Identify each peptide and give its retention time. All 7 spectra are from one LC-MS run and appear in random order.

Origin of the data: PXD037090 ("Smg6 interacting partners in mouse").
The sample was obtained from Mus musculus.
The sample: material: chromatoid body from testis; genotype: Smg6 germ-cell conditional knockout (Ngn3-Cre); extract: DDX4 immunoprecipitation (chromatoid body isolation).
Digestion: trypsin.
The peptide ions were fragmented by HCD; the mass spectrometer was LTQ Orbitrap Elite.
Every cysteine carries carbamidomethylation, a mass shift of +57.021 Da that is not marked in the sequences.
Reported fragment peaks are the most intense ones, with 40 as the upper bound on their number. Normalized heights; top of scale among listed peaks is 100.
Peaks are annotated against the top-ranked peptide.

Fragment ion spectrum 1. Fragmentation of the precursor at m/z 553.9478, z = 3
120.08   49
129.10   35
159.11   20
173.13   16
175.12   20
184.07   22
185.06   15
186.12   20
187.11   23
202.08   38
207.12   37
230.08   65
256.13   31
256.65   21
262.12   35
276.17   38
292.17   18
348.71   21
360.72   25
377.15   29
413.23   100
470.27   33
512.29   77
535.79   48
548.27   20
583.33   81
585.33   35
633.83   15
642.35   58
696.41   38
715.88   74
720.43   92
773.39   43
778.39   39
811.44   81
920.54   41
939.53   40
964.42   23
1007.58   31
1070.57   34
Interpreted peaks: 175.12 is y1 | 276.17 is y2 | 413.23 is y3 | 207.12 is y3²⁺ | 512.29 is y4 | 256.65 is y4²⁺ | 583.33 is y5 | 292.17 is y5²⁺ | 696.41 is y6 | 348.71 is y6²⁺ | 811.44 is y7 | 939.53 is y8 | 470.27 is y8²⁺ | 1070.57 is y9 | 535.79 is y9²⁺ | 585.33 is y10²⁺ | 642.35 is y11²⁺ | 715.88 is y12²⁺ | 773.39 is y13²⁺ | 230.08 is b2 | 377.15 is b3 | 964.42 is b8 | 633.83 is y11-NH3²⁺ | 202.08 is a2 | 548.27 is precursor-NH3³⁺ | 262.12 is internal FN | 120.08 is Imm-F
Candidate peptides:
1. NDFNVMKDLAVHTR | 0.99
Elution time: 19.1 minutes

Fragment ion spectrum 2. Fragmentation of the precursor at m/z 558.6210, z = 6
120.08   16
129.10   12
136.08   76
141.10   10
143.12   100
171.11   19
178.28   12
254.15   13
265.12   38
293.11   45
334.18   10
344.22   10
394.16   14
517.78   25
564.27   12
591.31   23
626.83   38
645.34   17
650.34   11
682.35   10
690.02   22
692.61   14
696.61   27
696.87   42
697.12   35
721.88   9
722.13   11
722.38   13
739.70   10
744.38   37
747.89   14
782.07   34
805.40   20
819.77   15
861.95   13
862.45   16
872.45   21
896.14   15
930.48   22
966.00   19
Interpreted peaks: 344.22 is y5²⁺ | 517.78 is y8²⁺ | 591.31 is y9²⁺ | 626.83 is y10²⁺ | 747.89 is y12²⁺ | 805.40 is y13²⁺ | 861.95 is y14²⁺ | 930.48 is y15²⁺ | 966.00 is y16²⁺ | 690.02 is y17³⁺ | 782.07 is y19³⁺ | 819.77 is y20³⁺ | 872.45 is y22³⁺ | 896.14 is y23³⁺ | 171.11 is b2 | 334.18 is b3 | 564.27 is b5 | 744.38 is b14²⁺ | 129.10 is y1-H2O | 682.35 is y11-H2O²⁺ | 143.12 is a2 | 265.12 is internal YE-CO | 293.11 is internal YE | 394.16 is internal YET | 120.08 is Imm-F | 136.08 is Imm-Y | 862.45 is y14²⁺ isotope
Candidate peptides:
1. GIYETPAGTILYHAHLDIEAFTMDREVRK | 0.99
Elution time: 29.3 minutes

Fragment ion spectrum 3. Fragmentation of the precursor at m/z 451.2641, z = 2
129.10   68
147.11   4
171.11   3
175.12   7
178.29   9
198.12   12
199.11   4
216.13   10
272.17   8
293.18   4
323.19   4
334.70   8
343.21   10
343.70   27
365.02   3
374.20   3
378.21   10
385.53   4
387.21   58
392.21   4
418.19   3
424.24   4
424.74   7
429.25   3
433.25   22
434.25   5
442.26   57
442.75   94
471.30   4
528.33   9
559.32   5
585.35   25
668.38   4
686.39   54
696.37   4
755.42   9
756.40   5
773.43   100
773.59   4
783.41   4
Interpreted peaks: 175.12 is y1 | 272.17 is y2 | 343.21 is y3 | 471.30 is y4 | 528.33 is y5 | 585.35 is y6 | 293.18 is y6²⁺ | 686.39 is y7 | 343.70 is y7²⁺ | 773.43 is y8 | 387.21 is y8²⁺ | 216.13 is b2 | 374.20 is b4 | 559.32 is b6 | 668.38 is y7-H2O | 334.70 is y7-H2O²⁺ | 755.42 is y8-H2O | 756.40 is y8-NH3 | 378.21 is y8-H2O²⁺ | 198.12 is b2-H2O | 199.11 is b2-NH3 | 442.26 is precursor-H2O²⁺ | 442.75 is precursor-NH3²⁺
Candidate peptides:
1. KSTGGKAPR | 0.99
Elution time: 3.2 minutes

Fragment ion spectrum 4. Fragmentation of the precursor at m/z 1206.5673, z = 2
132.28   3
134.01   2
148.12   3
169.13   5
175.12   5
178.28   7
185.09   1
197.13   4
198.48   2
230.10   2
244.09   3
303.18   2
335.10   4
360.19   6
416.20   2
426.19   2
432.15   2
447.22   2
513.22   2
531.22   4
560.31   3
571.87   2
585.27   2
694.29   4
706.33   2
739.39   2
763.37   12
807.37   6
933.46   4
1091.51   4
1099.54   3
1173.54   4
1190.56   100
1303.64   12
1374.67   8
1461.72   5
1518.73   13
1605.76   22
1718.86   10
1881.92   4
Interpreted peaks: 175.12 is y1 | 303.18 is y2 | 763.37 is y7 | 933.46 is y9 | 1190.56 is y11 | 1303.64 is y12 | 1374.67 is y13 | 1461.72 is y14 | 1518.73 is y15 | 1605.76 is y16 | 1718.86 is y17 | 1881.92 is y18 | 335.10 is b3 | 432.15 is b4 | 531.22 is b5 | 694.29 is b6 | 807.37 is b7 | 1173.54 is y11-NH3 | 513.22 is b5-H2O | 169.13 is internal PV-CO | 185.09 is internal SP | 197.13 is internal PV | 360.19 is internal PVY | 447.22 is internal SPVY | 560.31 is internal PVYLS
Candidate peptides:
1. SCSPVYLSGSAIPCGIGTNTSQR | 0.99
Elution time: 21.2 minutes

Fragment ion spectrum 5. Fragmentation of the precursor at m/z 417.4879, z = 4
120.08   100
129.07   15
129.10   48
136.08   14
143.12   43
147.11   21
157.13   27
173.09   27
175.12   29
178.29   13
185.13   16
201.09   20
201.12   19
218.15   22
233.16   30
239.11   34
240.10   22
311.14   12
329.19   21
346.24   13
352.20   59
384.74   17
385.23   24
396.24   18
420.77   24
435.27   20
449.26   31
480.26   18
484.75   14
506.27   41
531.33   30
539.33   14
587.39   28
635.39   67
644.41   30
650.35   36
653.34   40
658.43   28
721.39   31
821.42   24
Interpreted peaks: 147.11 is y1 | 218.15 is y2 | 346.24 is y3 | 587.39 is y6 | 658.43 is y7 | 239.11 is b2 | 352.20 is b3 | 506.27 is b5 | 653.34 is b6 | 129.10 is y1-H2O | 201.12 is y2-NH3 | 385.23 is y8-NH3²⁺ | 449.26 is y9-H2O²⁺ | 129.07 is internal AG | 157.13 is internal AL-CO | 185.13 is internal AL | 120.08 is Imm-F
Candidate peptides:
1. THLPGFVEQAGALKAK | 0.99
Elution time: 16.1 minutes

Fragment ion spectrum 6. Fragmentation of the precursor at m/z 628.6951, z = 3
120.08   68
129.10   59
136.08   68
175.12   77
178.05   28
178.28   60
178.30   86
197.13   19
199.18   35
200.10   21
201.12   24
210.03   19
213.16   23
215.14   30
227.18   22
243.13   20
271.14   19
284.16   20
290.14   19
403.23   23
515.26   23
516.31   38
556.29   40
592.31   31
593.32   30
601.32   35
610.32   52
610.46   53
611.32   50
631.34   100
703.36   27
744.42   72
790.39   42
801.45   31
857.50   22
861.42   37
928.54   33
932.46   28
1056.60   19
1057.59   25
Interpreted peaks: 175.12 is y1 | 290.14 is y2 | 403.23 is y3 | 516.31 is y4 | 631.34 is y5 | 744.42 is y6 | 857.50 is y7 | 928.54 is y8 | 1057.59 is y9 | 601.32 is b6 | 284.16 is b3-H2O
Candidate peptides:
1. STLEVALLEALLDLIDR | 0.99
Elution time: 38.7 minutes

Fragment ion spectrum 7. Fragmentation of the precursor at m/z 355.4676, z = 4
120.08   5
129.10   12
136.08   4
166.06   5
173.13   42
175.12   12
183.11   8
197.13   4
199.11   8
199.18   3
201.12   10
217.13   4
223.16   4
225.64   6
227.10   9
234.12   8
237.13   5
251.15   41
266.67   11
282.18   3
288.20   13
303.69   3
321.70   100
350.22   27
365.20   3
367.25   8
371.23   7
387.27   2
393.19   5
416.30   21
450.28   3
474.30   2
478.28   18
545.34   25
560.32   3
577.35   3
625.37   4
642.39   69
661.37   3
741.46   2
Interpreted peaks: 175.12 is y1 | 288.20 is y2 | 416.30 is y3 | 545.34 is y4 | 642.39 is y5 | 321.70 is y5²⁺ | 741.46 is y6 | 371.23 is y6²⁺ | 251.15 is b2 | 350.22 is b3 | 478.28 is b4 | 577.35 is b5 | 625.37 is y5-NH3 | 560.32 is b5-NH3 | 661.37 is b6-NH3 | 223.16 is a2 | 450.28 is a4 | 173.13 is internal VT-CO | 183.11 is internal VT-H2O | 197.13 is internal VP | 199.11 is internal PE-CO | 201.12 is internal VT | 227.10 is internal PE | 237.13 is internal HV | 365.20 is internal HVQ
Candidate peptides:
1. LHVQVTVPEKIR | 0.99
Elution time: 14.1 minutes